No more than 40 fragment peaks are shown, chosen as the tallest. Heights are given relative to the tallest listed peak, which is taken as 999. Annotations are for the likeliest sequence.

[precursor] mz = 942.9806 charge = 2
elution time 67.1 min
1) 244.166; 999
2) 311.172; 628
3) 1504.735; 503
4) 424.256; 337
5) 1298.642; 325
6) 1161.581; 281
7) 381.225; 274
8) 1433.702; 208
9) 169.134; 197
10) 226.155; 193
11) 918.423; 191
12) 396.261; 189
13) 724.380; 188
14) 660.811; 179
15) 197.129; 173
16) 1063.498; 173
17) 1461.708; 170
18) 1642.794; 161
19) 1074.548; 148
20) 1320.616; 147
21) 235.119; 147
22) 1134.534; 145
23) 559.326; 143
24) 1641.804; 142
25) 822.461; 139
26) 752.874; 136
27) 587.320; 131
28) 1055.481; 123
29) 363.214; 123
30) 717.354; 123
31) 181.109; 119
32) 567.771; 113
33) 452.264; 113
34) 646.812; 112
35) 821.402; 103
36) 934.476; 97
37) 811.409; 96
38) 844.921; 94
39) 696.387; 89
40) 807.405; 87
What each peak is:
244.166: y2 +PK
381.225: y3 +H
452.264: y4 +A
822.461: y7 +AWL
1074.548: y9 +HD
1161.581: y10 +S
1298.642: y11 +H
1461.708: y12 +Y
844.921: y14^2 +NL
197.129: b2 +PV
311.172: b3 +N
424.256: b4 +L
587.320: b5 +Y
724.380: b6 +H
811.409: b7 +S
1063.498: b9 +HD
1134.534: b10 +A
567.771: b10^2
1320.616: b11 +W
660.811: b11^2
1433.702: b12 +L
717.354: b12^2
1504.735: b13 +A
752.874: b13^2
1641.804: b14 +H
821.402: b14^2
226.155: y2-H2O
363.214: y3-H2O
169.134: a2
396.261: a4
559.326: a5
696.387: a6
934.476: precursor-NH3^2
235.119: int(HP)
1642.794: b14 isotope
Candidates: {"PVNLYHSHDAWLAHPK": "99%"}
Elemental formula: C88H125N25O22; Theoretical neutral mass: 1883.9431 Da; Intensity explained: 92%; Source protein: Egg-specific protein (693022, Q17219); Position in protein: 493-508; Organism: Bombyx mori; Measured neutral mass: 1883.947 Da; Specificity: one end was not made by the enzyme; Order not fixed by the main ion series: P1-V2, H8-D9, P15-K16

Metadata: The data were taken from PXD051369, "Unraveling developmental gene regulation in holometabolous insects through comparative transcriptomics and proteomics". The sample was obtained from Bombyx mori. Experimental condition: material: whole animal; time: egg, freshly laid (white); stage: egg. Cleaved with trypsin. Spectra were recorded on Orbitrap Exploris 480 using HCD fragmentation.